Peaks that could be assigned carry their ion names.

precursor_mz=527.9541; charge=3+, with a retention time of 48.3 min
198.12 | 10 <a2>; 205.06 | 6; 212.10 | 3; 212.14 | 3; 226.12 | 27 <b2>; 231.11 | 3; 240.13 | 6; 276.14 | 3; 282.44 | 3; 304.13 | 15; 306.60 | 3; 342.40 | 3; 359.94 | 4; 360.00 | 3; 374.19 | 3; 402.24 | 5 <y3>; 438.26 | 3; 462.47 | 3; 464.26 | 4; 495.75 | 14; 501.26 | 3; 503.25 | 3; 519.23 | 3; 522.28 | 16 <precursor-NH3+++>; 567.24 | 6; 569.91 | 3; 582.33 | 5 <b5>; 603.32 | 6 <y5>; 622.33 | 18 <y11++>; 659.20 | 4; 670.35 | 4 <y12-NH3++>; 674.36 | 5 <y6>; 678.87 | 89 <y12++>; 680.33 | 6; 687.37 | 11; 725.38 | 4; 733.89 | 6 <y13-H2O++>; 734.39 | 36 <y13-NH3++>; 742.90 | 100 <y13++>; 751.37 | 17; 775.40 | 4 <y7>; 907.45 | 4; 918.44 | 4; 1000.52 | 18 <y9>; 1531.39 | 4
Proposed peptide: PQLSRPQTASNQVR
Chance of being right: 0.99
Close rivals: none
Calculated mass: 1580.8383 Da
Precursor mass error: +1.4 ppm
Intensity explained: 69%
Bond coverage: 8 of 13
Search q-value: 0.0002
Organism: Chlorobaculum tepidum
Measured neutral mass: 1580.840 Da
Peptide ends: one end was not made by the enzyme
Order taken from the database: S4-R5, P6-Q7, S10-N11, Q12-R14

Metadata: Sample: Chlorobaculum tepidum TLS. Conditions of this sample: material: whole cell lysate; time: 40 hours post incubation. The protease used was trypsin. Precursors were fragmented using HCD.